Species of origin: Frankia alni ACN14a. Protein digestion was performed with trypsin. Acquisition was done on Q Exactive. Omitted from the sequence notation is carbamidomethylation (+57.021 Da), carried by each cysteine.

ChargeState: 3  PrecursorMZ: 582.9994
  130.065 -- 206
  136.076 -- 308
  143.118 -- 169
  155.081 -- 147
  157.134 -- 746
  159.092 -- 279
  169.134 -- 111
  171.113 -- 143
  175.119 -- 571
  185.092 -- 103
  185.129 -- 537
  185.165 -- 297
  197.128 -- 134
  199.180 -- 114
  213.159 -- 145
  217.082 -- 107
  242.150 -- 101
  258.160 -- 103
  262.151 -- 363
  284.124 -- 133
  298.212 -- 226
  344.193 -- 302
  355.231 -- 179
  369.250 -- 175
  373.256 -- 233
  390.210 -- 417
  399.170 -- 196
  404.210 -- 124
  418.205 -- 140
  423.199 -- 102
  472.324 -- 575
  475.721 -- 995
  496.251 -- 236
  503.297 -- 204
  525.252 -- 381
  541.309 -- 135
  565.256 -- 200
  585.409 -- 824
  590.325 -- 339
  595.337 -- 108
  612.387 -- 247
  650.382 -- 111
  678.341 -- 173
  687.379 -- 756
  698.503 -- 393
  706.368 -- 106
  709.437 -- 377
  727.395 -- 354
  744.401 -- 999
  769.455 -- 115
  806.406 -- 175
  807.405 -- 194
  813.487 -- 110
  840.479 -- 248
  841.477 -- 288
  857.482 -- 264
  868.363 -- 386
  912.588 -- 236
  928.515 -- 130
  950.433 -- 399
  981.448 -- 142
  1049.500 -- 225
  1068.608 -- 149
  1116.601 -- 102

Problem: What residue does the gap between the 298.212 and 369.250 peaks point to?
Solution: The gap is 71.038, which matches alanine (A), residue mass 71.037.

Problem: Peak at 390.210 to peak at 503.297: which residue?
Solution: For a gap of 113.087, the match is leucine or isoleucine (L/I), with residue mass 113.084.

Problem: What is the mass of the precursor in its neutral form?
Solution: With 1.00728 as the proton mass, (m/z − 1.00728) × 3 = 1745.976 Da.

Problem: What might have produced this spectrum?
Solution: AIIAVYSTALGPSLGGTR
Certainty: 0.99
Other possibilities: none

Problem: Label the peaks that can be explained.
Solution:
m/z 744.40: y(8)
m/z 687.38: y(7)
m/z 157.13: a(2)
m/z 175.12: y(1)
m/z 185.13: b(2)
m/z 390.21: y(4)
m/z 590.33: y(6)
m/z 136.08: imm. Y
m/z 344.19: y(7)^2+
m/z 857.48: y(9)
m/z 298.21: b(3)
m/z 503.30: y(5)
m/z 369.25: b(4)
m/z 928.52: y(10)
m/z 1116.60: y(12)
m/z 242.15: int. ALG

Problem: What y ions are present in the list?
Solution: y1, y4, y5, y6, y7, y8, y9, y10 and y12.

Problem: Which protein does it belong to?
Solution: Valine dehydrogenase (ValDH) (vdh, Q0RUC9), residues 26 to 43.